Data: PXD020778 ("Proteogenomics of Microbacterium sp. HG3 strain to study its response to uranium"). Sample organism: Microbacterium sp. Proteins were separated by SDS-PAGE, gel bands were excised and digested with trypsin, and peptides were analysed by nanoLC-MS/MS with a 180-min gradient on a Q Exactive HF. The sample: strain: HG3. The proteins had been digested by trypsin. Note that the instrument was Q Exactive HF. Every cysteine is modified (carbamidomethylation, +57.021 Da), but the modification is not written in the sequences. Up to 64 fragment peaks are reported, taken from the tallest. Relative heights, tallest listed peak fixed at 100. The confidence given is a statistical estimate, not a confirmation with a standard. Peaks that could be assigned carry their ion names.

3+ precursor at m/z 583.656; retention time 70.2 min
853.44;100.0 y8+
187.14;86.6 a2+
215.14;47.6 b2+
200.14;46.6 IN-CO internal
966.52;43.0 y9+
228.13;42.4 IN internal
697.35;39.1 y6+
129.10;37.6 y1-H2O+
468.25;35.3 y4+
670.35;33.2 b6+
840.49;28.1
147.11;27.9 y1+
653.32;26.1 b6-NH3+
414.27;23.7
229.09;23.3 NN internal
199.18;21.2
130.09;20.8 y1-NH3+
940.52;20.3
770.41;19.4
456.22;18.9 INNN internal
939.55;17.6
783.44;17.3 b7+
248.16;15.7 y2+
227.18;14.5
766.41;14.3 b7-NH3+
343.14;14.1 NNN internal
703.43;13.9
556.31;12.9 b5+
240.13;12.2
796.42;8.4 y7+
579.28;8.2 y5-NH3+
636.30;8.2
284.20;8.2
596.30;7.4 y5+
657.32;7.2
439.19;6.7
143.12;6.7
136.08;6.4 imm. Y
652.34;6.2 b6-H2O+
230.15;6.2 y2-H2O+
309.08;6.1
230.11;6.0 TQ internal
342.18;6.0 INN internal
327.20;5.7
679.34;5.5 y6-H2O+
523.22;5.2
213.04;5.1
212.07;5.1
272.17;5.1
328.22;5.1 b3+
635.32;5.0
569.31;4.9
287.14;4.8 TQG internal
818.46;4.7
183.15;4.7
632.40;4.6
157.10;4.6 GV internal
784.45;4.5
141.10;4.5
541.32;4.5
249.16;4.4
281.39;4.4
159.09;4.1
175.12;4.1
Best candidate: TLINNNIIGVTQGYTK
Est. probability: 0.99
Explained intensity: 72%
Bonds covered: 12 of 15
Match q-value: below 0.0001
Precursor neutral mass: 1747.946 Da
Further peaks fit a co-eluting peptide: LLGILAEAGGPR, charge 2, m/z 583.85; its peaks: y1+ 175.12, b2+ 227.18, y2+ 272.17, b3+ 284.20, y7+ 657.32, y8+ 770.41, y10+ 940.52